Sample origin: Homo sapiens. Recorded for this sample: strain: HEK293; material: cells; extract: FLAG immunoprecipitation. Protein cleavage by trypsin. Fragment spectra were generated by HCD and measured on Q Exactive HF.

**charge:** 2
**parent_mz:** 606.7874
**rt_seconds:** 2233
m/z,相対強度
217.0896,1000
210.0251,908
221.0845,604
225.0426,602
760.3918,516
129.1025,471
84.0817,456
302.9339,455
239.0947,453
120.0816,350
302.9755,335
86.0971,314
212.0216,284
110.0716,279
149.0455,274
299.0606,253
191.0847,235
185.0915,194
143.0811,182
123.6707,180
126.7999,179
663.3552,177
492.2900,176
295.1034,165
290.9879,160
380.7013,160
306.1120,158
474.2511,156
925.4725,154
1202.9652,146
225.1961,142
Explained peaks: {"663.3552": "y6", "760.3918": "y7 +P", "380.7013": "y7^2", "306.1120": "b3 +SMS", "191.0847": "a2", "84.0817": "Imm-K-17", "120.0816": "Imm-F"}
Likeliest peptide: SMSFPTGKSDR
Match probability: 90%
Mods: none; Chemical formula: C50H81N15O18S; Monoisotopic mass: 1211.5605 Da; Explained intensity: 20%; Protein's organism: Homo sapiens; Precursor neutral mass: 1211.560 Da; Order not shown by the fragments: S1-S3, T6-R11